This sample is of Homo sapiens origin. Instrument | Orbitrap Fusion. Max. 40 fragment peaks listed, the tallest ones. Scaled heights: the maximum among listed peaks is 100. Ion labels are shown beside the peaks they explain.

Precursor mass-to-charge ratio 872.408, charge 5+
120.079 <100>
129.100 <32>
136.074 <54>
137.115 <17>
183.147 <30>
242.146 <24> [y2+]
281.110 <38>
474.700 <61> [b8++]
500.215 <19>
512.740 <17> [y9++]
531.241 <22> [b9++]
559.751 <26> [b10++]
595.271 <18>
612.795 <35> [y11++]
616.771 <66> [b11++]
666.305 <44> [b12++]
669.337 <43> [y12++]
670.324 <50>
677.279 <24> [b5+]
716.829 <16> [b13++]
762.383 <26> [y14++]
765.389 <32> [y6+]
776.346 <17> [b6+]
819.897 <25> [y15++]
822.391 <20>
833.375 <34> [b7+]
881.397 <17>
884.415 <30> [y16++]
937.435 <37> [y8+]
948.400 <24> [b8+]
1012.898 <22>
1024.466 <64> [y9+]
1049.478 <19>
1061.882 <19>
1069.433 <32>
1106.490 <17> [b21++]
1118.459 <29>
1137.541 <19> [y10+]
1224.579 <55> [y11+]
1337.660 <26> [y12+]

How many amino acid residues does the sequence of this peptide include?
40 residues long.

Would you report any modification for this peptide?
Yes. On the peptide: a heavy SILAC label on R4, a heavy SILAC label on K16, phosphorylation on S23, carbamidomethylation on C36 and a heavy SILAC label on R40.

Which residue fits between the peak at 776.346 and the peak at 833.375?
The gap equals 57.029 and corresponds to glycine (G), which has a residue mass of 57.021.

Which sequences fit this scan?
DEER[Label:13C(6)15N(4)]HVGDLGNVTADK[Label:13C(6)15N(2)]DGVADVS[Phospho]IEDSVISLSGDHC[Carbamidomethyl]IIGR[Label:13C(6)15N(4)]
Probability correct: 0.95
Not ruled out: none

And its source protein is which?
Superoxide dismutase [Cu-Zn] (SOD1, P00441), residues 77 to 116.

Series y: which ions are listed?
y2, y6, y8, y9, y10, y11, y12, y14, y15 and y16.

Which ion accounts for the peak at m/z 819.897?
For m/z 819.897, the assignment is y15++: the last 15 residues (DSVISLSGDHCIIGR), charge 2+.

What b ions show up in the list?
b5, b6, b7, b8, b9, b10, b11, b12, b13 and b21.